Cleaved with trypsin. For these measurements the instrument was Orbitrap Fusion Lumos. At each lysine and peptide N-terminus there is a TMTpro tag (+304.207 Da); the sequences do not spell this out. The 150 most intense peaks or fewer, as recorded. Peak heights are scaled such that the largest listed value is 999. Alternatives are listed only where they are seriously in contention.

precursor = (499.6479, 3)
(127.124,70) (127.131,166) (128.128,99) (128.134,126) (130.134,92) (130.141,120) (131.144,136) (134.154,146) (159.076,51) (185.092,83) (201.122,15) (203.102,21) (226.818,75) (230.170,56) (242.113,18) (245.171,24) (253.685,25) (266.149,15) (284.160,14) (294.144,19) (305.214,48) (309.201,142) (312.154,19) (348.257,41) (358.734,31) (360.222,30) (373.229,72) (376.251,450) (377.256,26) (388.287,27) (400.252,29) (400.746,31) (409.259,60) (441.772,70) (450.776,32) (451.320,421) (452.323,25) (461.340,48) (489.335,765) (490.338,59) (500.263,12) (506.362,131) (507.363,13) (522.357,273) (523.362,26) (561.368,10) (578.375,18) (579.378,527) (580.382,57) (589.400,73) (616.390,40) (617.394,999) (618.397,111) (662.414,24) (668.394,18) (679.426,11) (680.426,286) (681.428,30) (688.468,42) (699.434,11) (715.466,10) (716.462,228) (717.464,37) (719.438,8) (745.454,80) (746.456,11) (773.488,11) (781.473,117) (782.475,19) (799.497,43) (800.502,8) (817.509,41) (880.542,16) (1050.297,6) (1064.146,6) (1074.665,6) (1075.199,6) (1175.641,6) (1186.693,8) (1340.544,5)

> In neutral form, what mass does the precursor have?
That works out to 1495.922 Da: (m/z − 1.00728) × 3.

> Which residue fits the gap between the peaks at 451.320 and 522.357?
Peak-to-peak difference 71.037; matches alanine (A), residue mass 71.037.

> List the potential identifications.
AIQVTTGAK [almost certain, 99%]

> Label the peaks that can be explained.
y1 451.32
y2 522.36
y3 579.38
y4 680.43
y5 781.47
y6 880.54
b1 376.25
b2 489.34
b3 617.39
b4 716.46
b5 817.51
y3-H2O 561.37
y4-H2O 662.41
b4-NH3 699.43
b5-H2O 799.50
a1 348.26
a2 461.34
a3 589.40
a4 688.47
int(TG) 159.08
int(TT-H2O) 185.09
int(VT) 201.12
int(TT) 203.10
intact tag 305.21
reporter ion 127.12
reporter ion 127.13
reporter ion 128.13
reporter ion 128.13
reporter ion 130.13
reporter ion 130.14
reporter ion 131.14
reporter ion 134.15
b1+i 377.26
y1+i 452.32
b2+i 490.34
y2+i 523.36
y3+i 580.38
b3+i 618.40
y4+i 681.43
b4+i 717.46
y5+i 782.48
b5-H2O+i 800.50

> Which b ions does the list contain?
b1, b2, b3, b4 and b5.

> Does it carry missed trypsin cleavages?
No, none.